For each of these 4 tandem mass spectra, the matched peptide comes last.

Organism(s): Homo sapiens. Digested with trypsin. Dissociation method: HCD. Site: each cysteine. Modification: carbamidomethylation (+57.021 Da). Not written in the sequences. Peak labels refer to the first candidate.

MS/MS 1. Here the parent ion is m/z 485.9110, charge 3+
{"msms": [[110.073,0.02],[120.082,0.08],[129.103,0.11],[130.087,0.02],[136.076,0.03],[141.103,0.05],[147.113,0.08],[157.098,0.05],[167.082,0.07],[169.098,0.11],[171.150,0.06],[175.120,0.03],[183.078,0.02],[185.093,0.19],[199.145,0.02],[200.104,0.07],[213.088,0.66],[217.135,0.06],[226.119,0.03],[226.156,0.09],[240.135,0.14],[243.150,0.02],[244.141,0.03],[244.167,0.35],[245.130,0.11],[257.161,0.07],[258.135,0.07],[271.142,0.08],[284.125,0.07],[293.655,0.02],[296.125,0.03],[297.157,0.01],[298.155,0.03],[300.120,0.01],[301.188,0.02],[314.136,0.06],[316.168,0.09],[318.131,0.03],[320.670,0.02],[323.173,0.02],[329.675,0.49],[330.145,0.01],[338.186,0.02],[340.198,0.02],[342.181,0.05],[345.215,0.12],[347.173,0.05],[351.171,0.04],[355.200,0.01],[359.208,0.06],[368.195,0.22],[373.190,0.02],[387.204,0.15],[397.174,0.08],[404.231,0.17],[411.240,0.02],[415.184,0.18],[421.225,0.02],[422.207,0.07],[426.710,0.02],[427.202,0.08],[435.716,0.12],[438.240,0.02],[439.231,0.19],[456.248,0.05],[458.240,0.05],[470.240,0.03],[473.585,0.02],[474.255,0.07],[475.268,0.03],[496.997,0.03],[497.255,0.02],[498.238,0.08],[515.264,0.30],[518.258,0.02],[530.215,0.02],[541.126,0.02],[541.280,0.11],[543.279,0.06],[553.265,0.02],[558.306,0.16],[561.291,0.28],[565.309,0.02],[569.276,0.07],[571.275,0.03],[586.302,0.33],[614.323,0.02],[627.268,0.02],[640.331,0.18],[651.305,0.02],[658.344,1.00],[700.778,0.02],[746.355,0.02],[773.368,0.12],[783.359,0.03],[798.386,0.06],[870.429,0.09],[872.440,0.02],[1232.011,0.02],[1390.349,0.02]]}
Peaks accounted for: y1 +K = 147.113; y2 +P = 244.167; y3 +T = 345.215; y4 +E = 474.255; y5 +S = 561.291; y6 +P = 658.344; y6²⁺ = 329.675; y7 +D = 773.368; y8 +P = 870.429; y8²⁺ = 435.716; b2 +FP = 245.130; b3 +A = 316.168; b4 +A = 387.204; b5 +Q = 515.264; b6 +A = 586.302; b8 +PD = 798.386; y1-H2O = 129.103; y1-NH3 = 130.087; y2-H2O = 226.156; y4-H2O = 456.248; y5-H2O = 543.279; y6-H2O = 640.331; y6-H2O²⁺ = 320.670; y8-H2O²⁺ = 426.710; y8-NH3²⁺ = 427.202; b3-H2O = 298.155; b5-H2O = 497.255; b5-NH3 = 498.238; b6-NH3 = 569.276; a2 = 217.135; a4 = 359.208; a6 = 558.306; PA-CO internal = 141.103; PS-CO internal = 157.098; PS-H2O internal = 167.082; PA internal = 169.098; PS internal = 185.093; AQ internal = 200.104; PD internal = 213.088; PAA internal = 240.135; AAQ internal = 271.142; APD internal = 284.125; PSE-H2O internal = 296.125; QAP internal = 297.157; DPS internal = 300.120; PSE internal = 314.136; SET internal = 318.131; AAQA internal = 342.181; PAAQ internal = 368.195; PDPS internal = 397.174; PSET internal = 415.184; PAAQA internal = 439.231; PDPSET internal = 627.268; Imm-F = 120.082
Proposed peptide: FPAAQAPDPSETPK, 98%

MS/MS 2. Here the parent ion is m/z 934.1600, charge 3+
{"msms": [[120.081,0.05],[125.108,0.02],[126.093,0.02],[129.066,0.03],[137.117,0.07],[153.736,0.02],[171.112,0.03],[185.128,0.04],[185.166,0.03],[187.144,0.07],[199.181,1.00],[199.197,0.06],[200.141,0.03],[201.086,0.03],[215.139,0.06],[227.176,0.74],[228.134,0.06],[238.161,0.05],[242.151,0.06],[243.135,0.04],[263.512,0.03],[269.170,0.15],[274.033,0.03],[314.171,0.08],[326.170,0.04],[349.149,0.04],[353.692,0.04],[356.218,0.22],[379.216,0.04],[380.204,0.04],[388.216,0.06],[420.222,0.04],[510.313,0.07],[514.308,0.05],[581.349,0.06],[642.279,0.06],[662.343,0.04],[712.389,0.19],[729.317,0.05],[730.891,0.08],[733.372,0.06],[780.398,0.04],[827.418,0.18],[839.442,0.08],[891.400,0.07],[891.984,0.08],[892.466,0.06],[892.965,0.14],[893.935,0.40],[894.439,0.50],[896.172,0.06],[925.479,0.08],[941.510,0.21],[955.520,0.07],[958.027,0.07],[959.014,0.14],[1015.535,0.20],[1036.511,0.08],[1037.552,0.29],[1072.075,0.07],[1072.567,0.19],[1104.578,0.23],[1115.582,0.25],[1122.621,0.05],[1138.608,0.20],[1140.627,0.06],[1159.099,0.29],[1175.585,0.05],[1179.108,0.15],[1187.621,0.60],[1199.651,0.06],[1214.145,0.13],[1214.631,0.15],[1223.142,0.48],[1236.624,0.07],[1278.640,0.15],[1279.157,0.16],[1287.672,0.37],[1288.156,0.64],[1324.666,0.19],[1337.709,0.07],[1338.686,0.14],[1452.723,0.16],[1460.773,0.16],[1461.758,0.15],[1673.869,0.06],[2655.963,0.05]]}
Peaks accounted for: y13 = 1460.773; y13²⁺ = 730.891; y14²⁺ +V = 780.398; y15 +N = 1673.869; y17²⁺ +IQ = 958.027; y18²⁺ +D = 1015.535; y19²⁺ +L = 1072.075; y20²⁺ +S = 1115.582; y21²⁺ +S = 1159.099; y22²⁺ +G = 1187.621; y23²⁺ +A = 1223.142; y24²⁺ +E = 1287.672; b2 +LL = 227.176; b3 +E = 356.218; y4-NH3²⁺ = 243.135; y16-H2O²⁺ = 892.466; y16-NH3²⁺ = 892.965; y22-NH3²⁺ = 1179.108; y23-H2O²⁺ = 1214.145; y23-NH3²⁺ = 1214.631; y24-H2O²⁺ = 1278.640; y24-NH3²⁺ = 1279.157; a2 = 199.181; LEA internal = 314.171
Proposed peptide: LLEAGSSLDIQNVKGETPLDM[+15.9949]ALQNK, 90%

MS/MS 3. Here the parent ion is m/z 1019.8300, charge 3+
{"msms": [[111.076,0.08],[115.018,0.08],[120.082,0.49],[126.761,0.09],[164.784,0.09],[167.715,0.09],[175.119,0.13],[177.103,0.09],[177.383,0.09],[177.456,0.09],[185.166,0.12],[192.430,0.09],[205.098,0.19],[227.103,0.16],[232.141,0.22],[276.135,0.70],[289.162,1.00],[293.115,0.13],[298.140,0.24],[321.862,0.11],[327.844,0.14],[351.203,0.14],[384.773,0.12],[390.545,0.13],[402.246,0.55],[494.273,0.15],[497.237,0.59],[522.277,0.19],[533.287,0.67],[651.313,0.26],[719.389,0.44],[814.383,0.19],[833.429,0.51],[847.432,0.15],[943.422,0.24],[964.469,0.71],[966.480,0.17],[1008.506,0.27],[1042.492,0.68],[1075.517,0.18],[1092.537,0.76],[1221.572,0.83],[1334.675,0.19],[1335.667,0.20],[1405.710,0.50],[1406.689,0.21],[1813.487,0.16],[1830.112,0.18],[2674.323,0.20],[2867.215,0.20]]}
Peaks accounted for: y1 +R = 175.119; y2 +G = 232.141; y3 +G = 289.162; y4 +L = 402.246; y5 +M = 533.287; y7 +SV = 719.389; y8 +N = 833.429; y9 +M = 964.469; y10 +Q = 1092.537; y11 +E = 1221.572; y12 +L = 1334.675; y13 +A = 1405.710; y19²⁺ = 1008.506; b2 +GF = 205.098; b3 +A = 276.135; b5 +FV = 522.277; b6 +E = 651.313; b7 +Y = 814.383; b8 +E = 943.422; b9 +V = 1042.492; y10-NH3 = 1075.517; a2 = 177.103; PE internal = 227.103; EY internal = 293.115; PEA internal = 298.140; Imm-F = 120.082; y12+i = 1335.667
Proposed peptide: GFAFVEYEVPEAAQ[+0.9840]LALEQMNSVMLGGR, 98%

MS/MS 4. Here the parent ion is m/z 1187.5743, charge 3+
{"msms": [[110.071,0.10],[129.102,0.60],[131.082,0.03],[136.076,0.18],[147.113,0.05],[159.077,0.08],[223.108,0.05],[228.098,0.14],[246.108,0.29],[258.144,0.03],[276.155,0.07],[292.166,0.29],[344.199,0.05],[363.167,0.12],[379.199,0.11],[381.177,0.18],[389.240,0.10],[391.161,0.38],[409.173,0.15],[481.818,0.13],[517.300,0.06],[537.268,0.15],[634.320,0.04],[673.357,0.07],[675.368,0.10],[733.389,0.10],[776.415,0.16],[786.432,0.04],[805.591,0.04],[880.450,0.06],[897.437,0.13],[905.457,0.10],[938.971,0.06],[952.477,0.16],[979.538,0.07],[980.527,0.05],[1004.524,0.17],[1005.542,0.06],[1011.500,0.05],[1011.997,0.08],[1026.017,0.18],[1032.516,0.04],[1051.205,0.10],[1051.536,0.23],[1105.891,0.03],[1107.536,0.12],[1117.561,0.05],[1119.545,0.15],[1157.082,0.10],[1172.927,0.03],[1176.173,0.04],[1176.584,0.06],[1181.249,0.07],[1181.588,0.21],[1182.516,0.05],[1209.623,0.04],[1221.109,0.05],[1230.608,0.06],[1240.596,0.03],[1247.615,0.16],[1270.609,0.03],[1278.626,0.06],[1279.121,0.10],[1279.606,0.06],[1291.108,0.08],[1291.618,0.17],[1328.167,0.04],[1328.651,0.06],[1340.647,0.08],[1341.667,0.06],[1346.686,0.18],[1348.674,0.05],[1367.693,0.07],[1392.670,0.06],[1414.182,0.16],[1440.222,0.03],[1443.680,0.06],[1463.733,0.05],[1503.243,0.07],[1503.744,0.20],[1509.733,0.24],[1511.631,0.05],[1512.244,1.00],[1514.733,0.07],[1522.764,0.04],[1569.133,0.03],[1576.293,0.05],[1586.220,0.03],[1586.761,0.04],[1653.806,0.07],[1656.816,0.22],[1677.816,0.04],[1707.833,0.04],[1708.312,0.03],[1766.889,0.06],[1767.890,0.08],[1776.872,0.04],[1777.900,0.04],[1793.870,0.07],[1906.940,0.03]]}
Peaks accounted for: y1 +K = 147.113; y2 +E = 276.155; y3 +L = 389.240; y4 +Q = 517.300; y6 +GT = 675.368; y7 +T = 776.415; y8 +E = 905.457; y9 +V = 1004.524; y10 +D = 1119.545; y11 +Q = 1247.615; y12 +V = 1346.686; y13 +Y = 1509.733; y14 +F = 1656.816; y15 +H = 1793.870; y15²⁺ = 897.437; y16 +L = 1906.940; y17²⁺ +D = 1011.500; y21²⁺ = 1240.596; y22²⁺ +T = 1291.108; y23²⁺ +V = 1340.647; y24²⁺ +F = 1414.182; y25²⁺ +V = 1463.733; y26²⁺ +P = 1512.244; y27²⁺ +K = 1576.293; b2 +SA = 159.077; b3 +S = 246.108; b4 +Y = 409.173; b5 +K = 537.268; b6 +P = 634.320; b7 +V = 733.389; b8 +F = 880.450; b9 +V = 979.538; b11 +TE = 1209.623; b15 = 1653.806; b16 +L = 1766.889; b17²⁺ +H = 952.477; b18²⁺ +F = 1026.017; b19²⁺ +Y = 1107.536; b20²⁺ +V = 1157.082; b21²⁺ +Q = 1221.109; b22²⁺ +D = 1278.626; b23²⁺ +V = 1328.167; b24²⁺ +E = 1392.670; y1-H2O = 129.102; y2-H2O = 258.144; y12-H2O = 1328.651; y15-NH3 = 1776.872; y26-H2O²⁺ = 1503.243; y26-NH3²⁺ = 1503.744; b3-H2O = 228.098; b4-H2O = 391.161; a2 = 131.082; a4 = 381.177; precursor-H2O³⁺ = 1181.249; precursor-NH3³⁺ = 1181.588; YK internal = 292.166; PVF internal = 344.199; SYK internal = 379.199; PVFVTE internal = 673.357; Imm-H = 110.071; Imm-Y = 136.076; y17²⁺+i = 1011.997; b22²⁺+i = 1279.121; y22²⁺+i = 1291.618; b16+i = 1767.890
Proposed peptide: SASYKPVFVTEITDDLHFYVQDVETGTQLEK isolated at M+1, 90%